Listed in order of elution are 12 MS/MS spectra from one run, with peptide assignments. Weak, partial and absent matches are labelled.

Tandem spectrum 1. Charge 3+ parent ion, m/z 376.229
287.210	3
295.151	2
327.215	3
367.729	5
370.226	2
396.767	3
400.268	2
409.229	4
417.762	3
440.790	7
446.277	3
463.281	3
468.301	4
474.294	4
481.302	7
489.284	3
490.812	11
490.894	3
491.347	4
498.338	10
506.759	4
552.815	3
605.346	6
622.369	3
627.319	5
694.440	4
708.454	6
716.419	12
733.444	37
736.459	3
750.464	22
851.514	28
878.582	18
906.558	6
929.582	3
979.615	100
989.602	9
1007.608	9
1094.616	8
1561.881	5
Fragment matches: [(327.215, "y5++"), (370.226, "parent-H2O+++"), (400.268, "y3+"), (481.302, "y8-H2O++"), (733.444, "y6-NH3+"), (750.464, "y6+"), (878.582, "y7+"), (979.615, "y8+")]
Peptide call: FTKPRPRPK (95%)
Calculated monoisotopic mass: 1125.6771 Da
Organism: Homo sapiens

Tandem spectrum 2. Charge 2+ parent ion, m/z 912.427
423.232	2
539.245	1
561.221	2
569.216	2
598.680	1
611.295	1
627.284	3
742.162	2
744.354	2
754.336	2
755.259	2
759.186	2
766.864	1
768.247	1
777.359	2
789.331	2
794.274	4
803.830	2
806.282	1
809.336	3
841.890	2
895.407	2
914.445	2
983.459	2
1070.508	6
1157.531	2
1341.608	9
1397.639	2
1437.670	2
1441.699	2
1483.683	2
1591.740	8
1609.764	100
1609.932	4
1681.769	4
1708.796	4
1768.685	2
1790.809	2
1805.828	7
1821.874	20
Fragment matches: [(744.354, "y8+"), (754.336, "b9+"), (895.407, "y10-NH3+"), (1070.508, "y12+"), (1157.531, "y13+"), (1341.608, "y15+"), (1437.670, "y17-H2O+"), (1591.740, "y19-H2O+"), (1609.764, "y19+"), (1708.796, "y20+")]
Peptide call: DVPGGGPSSSAPAGAEADGPK (90%)
Calculated monoisotopic mass: 1822.8333 Da
Organism: Homo sapiens

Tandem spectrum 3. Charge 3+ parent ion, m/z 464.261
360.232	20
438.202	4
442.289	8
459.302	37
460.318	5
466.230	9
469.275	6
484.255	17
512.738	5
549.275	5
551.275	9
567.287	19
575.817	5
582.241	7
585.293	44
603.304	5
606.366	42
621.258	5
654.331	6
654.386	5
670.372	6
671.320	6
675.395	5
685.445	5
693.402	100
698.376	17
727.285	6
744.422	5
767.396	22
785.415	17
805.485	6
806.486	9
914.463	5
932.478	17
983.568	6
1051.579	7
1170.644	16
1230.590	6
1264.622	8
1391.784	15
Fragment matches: [(360.232, "y3+"), (459.302, "y4+"), (466.230, "b6-H2O+"), (484.255, "b6+"), (567.287, "b7-H2O+"), (585.293, "b7+"), (606.366, "y5+"), (675.395, "y6-H2O+"), (693.402, "y6+"), (698.376, "b8+"), (767.396, "b9-H2O+"), (785.415, "b9+"), (806.486, "y7+"), (914.463, "b10-H2O+"), (932.478, "b10+"), (1051.579, "y10+")]
Peptide call: KGGPGSTLSFVGKR (99%)
Calculated monoisotopic mass: 1389.7728 Da
Organism: Homo sapiens

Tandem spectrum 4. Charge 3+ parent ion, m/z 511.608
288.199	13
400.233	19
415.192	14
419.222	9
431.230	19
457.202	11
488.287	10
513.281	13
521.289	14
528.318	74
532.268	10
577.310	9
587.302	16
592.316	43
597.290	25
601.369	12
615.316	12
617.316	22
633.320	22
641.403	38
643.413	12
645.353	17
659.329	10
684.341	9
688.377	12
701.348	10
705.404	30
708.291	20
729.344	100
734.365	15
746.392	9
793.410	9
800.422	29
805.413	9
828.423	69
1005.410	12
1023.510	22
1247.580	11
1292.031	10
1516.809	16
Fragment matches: [(415.192, "b3+"), (521.289, "y4+"), (592.316, "y5+"), (597.290, "b5-H2O+"), (615.316, "b5+"), (641.403, "y6-CH4SO+"), (688.377, "y6-NH3+"), (705.404, "y6+"), (729.344, "b6+"), (800.422, "a7+"), (828.423, "b7+")]
Peptide call: REELSNVLAAM[Oxidation]RK (99%)
Calculated monoisotopic mass: 1531.8141 Da
Organism: Homo sapiens

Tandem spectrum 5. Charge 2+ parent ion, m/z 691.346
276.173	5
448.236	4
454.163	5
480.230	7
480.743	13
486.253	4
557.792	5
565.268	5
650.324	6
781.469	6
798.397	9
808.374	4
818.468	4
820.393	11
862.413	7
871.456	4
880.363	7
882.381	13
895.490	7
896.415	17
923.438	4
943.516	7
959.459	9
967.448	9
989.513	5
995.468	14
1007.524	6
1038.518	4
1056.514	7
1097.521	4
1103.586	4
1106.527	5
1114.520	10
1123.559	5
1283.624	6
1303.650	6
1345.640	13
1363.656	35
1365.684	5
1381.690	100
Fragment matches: [(276.173, "b2+"), (448.236, "y9-CH4SO++"), (480.230, "y9++"), (565.268, "y5+"), (862.413, "y8+"), (959.459, "y9+"), (1106.527, "y10+"), (1381.690, "parent+")]
Peptide call: FKFPPAEGVSM[Oxidation]R (90%)
Calculated monoisotopic mass: 1380.6860 Da
Organism: Homo sapiens

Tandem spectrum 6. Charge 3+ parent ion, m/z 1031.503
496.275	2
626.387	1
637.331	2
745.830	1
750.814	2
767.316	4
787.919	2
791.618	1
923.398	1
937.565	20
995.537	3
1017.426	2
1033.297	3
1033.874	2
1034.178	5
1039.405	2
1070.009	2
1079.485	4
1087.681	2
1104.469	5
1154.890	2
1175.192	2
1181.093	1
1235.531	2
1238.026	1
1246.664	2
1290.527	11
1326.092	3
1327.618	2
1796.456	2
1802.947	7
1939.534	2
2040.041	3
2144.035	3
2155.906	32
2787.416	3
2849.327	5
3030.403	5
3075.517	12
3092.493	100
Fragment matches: [(496.275, "internal PSTPI"), (626.387, "b6+"), (750.814, "y14-H2O++"), (787.919, "b15++"), (937.565, "b9+"), (1017.426, "y9+"), (1104.469, "y10+"), (1290.527, "y12+"), (1326.092, "y25++"), (1802.947, "b17+"), (2155.906, "y20+"), (2849.327, "b27+")]
Peptide call: SILKPSTPIPPQEGEEVGESSEEQDNAPK (90%)
Calculated monoisotopic mass: 3091.4833 Da
Organism: Homo sapiens

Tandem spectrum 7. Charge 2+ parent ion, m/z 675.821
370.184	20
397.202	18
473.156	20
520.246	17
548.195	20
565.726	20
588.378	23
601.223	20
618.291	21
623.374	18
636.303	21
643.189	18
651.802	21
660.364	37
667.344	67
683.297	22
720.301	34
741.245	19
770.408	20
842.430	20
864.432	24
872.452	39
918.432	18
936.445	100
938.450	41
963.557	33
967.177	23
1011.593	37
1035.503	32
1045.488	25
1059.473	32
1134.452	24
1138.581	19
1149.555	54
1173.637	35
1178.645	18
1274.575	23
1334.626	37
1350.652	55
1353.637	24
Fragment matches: [(660.364, "y5+"), (872.452, "y7-CH4SO+"), (918.432, "y7-H2O+"), (936.445, "y7+"), (1035.503, "y8+"), (1149.555, "y9+")]
Peptide call: SNNVEM[Oxidation]DWVLK (90%)
Calculated monoisotopic mass: 1349.6286 Da
Organism: Homo sapiens

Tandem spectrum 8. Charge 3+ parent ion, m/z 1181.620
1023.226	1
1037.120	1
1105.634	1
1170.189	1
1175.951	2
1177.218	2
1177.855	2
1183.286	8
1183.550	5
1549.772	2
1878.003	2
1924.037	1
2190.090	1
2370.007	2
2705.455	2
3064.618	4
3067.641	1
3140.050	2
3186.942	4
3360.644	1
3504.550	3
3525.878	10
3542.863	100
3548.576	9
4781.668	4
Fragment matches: [(1175.951, "parent-NH3+++"), (1878.003, "b16+"), (2190.090, "b19+"), (3542.863, "parent+")]
Peptide call: QTFTPPPQLQQQQVKQPSQPPPQEIFVPTTK (60%); else other (40%)

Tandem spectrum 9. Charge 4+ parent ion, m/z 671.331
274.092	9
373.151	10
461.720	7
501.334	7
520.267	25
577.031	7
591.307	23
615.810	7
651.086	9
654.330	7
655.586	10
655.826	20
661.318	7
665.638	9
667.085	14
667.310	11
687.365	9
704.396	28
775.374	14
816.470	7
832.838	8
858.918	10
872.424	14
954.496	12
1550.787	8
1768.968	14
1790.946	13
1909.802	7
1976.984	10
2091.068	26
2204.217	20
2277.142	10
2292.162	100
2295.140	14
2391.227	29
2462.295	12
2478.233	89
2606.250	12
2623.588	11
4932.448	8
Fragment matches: [(373.151, "b4-H2O+"), (520.267, "y4+"), (591.307, "y5+"), (661.318, "b13++"), (667.085, "parent-NH3++++"), (687.365, "y6-NH3+"), (704.396, "y6+"), (775.374, "y14++"), (1790.946, "y16+"), (1976.984, "y18+"), (2292.162, "y21+"), (2391.227, "y22+"), (2478.233, "y23+")]
Peptide call: GM[Oxidation]SVSDLADKLSTDDLNSLIAHAHR (90%)
Calculated monoisotopic mass: 2681.3079 Da
Organism: Homo sapiens

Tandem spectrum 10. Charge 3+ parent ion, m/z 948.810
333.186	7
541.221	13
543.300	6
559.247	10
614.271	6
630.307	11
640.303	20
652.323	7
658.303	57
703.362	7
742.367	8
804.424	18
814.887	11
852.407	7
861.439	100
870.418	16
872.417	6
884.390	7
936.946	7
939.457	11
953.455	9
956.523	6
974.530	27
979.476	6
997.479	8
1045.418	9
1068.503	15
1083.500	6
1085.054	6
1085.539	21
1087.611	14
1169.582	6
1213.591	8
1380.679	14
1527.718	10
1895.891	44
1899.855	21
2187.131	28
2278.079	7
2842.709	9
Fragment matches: [(333.186, "y3+"), (541.221, "b6-H2O+"), (559.247, "b6+"), (630.307, "a7+"), (640.303, "b7-H2O+"), (658.303, "b7+"), (703.362, "y6+"), (804.424, "y7+"), (861.439, "y8+"), (884.390, "b9+"), (956.523, "y9-H2O+"), (974.530, "y9+"), (979.476, "b10-H2O+"), (997.479, "b10+"), (1068.503, "b11+"), (1085.054, "y21-H2O++"), (1085.539, "y21-NH3++"), (1087.611, "y10+"), (1169.582, "b12+"), (1380.679, "b15-H2O+"), (1527.718, "b16+"), (2187.131, "y21+")]
Peptide call: EVGGSEVPEIATGTAETEILGTQEIASR (90%)
Calculated monoisotopic mass: 2843.4036 Da
Organism: Homo sapiens

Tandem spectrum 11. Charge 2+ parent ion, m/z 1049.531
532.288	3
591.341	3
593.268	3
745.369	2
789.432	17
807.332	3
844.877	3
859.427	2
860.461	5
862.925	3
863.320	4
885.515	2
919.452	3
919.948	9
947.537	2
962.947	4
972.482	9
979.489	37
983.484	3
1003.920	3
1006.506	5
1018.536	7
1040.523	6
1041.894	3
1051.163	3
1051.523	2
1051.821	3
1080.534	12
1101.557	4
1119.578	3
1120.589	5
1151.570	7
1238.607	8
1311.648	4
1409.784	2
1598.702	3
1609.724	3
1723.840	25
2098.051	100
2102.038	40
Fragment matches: [(789.432, "b7+"), (860.461, "b8+"), (919.452, "y18++"), (979.489, "y9+"), (1018.536, "b10+"), (1040.523, "parent-H2O++"), (1080.534, "y10+"), (1101.557, "b11-H2O+"), (1119.578, "b11+"), (1151.570, "y11+"), (1238.607, "y12+"), (1723.840, "y17+"), (2098.051, "parent+")]
Peptide call: FINPFGLASATPATSTSM[Oxidation]IR (90%)
Calculated monoisotopic mass: 2097.0565 Da
Organism: Homo sapiens

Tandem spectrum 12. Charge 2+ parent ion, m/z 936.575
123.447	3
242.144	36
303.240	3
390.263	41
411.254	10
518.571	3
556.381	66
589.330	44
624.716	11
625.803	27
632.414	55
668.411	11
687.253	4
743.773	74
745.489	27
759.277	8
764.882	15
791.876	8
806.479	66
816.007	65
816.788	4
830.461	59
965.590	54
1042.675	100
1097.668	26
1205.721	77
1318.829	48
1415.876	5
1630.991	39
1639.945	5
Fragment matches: [(632.414, "y5+"), (745.489, "y6+"), (806.479, "b14-NH3++"), (816.007, "y14++"), (830.461, "b7+"), (1042.675, "y9+"), (1205.721, "y10+"), (1318.829, "y11+"), (1630.991, "y14+")]
Peptide call: LQIAQLYPISIFIKPK (90%)
Calculated monoisotopic mass: 1871.1284 Da
Organism: Homo sapiens

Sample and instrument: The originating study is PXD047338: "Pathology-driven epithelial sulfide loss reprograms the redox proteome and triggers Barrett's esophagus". Species sampled: Homo sapiens. Peptides were generated by digestion with trypsin. Instrument: timsTOF Pro 2.